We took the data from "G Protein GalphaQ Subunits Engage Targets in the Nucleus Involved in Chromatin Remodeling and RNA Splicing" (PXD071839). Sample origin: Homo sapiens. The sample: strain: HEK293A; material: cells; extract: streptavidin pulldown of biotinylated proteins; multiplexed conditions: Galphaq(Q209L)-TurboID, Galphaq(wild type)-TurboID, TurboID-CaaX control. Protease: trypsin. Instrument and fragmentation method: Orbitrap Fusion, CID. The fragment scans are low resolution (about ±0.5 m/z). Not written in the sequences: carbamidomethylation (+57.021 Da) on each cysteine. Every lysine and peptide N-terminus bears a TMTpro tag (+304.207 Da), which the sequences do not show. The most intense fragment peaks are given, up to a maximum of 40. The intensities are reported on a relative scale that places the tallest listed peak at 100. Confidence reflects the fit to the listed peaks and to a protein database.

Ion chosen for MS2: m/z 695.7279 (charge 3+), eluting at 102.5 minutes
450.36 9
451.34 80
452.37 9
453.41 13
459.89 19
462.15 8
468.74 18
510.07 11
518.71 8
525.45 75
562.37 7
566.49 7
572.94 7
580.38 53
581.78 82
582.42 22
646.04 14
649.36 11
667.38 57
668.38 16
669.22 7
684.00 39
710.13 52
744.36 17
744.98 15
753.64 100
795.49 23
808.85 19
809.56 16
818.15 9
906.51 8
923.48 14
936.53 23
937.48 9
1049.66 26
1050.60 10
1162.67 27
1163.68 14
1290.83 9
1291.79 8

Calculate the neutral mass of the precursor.
2084.162 Da, which is the difference m/z − 1.00728 multiplied by 3.

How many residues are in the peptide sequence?
Its length is 13 residues.

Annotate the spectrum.
451.34 is y(1) +K | 580.38 is y(2) +E | 667.38 is y(3) +S | 795.49 is y(4) +Q | 923.48 is y(5) +Q | 462.15 is y(5)++ | 518.71 is y(6)++ +L | 649.36 is b(3) +QES | 936.53 is b(6) +TSV | 468.74 is b(6)++ | 1049.66 is b(7) +L | 525.45 is b(7)++ | 1162.67 is b(8) +L | 581.78 is b(8)++ | 1290.83 is b(9) +Q | 646.04 is b(9)++ | 710.13 is b(10)++ +Q | 753.64 is b(11)++ +S | 906.51 is y(5)-NH3 | 566.49 is y(7)-H2O++ | 459.89 is b(6)-H2O++ | 572.94 is b(8)-H2O++ | 744.36 is b(11)-H2O++ | 808.85 is b(12)-H2O++ | 818.15 is b(12)++ or y(12)-H2O++ | 452.37 is y(1) isotope | 937.48 is b(6) isotope | 1050.60 is b(7) isotope | 1163.68 is b(8) isotope | 1291.79 is b(9) isotope

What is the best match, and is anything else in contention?
QESTSVLLQQSEK
Probability: 99%

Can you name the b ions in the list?
b3, b6, b7, b8, b9, b10 and b11.

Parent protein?
Desmoglein-2 (DSG2, Q14126), residues 549 to 561.

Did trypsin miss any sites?
None present.

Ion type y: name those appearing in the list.
y1, y2, y3, y4, y5 and y6.